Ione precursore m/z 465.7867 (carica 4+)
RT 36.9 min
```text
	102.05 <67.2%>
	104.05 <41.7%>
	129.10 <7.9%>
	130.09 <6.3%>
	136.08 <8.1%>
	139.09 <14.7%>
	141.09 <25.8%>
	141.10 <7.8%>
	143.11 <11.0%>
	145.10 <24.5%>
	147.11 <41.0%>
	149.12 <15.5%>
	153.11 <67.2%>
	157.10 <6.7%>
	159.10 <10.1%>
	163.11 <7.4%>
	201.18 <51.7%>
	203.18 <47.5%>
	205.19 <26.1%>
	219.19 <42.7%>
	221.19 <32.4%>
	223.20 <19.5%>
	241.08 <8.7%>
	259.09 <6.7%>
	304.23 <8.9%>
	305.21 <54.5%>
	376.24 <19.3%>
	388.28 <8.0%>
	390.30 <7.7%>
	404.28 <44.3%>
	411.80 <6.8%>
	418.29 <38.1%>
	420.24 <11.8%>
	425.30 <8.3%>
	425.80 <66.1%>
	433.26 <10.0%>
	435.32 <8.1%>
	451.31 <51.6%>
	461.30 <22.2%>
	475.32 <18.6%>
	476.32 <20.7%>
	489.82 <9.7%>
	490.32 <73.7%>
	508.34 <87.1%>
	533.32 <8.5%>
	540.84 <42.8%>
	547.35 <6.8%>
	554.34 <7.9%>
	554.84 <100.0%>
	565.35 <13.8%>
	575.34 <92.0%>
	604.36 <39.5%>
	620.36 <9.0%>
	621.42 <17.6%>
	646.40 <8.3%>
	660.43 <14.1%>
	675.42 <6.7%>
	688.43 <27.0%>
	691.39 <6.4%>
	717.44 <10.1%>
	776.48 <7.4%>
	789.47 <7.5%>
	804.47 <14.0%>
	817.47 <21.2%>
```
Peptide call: [+304.2054]-LK[+304.2054]EEMLGK[+304.2054], probability 99%
Modifications: an iTRAQ 8-plex tag on the N-terminus, an iTRAQ 8-plex tag on K2 and an iTRAQ 8-plex tag on K8; Order taken from the database: none
Fragment ions:
mz,ion
554.84,b4(2+)
508.34,y2
490.32,b3(2+)
102.05,immonium E
425.80,b2(2+)
305.21,whole tag
451.31,y1
104.05,immonium M
418.29,b1
621.42,y3
620.36,b5(2+)
390.30,a1
691.39,int(K[+304.2054]EE)

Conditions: Organism of origin: Capra hircus. The sample: strain: Anhui white goat; material: ovary; itraq mix: prepubertal and pubertal ovaries. For digestion, trypsin was used. Measurements were performed with Q Exactive HF as the instrument.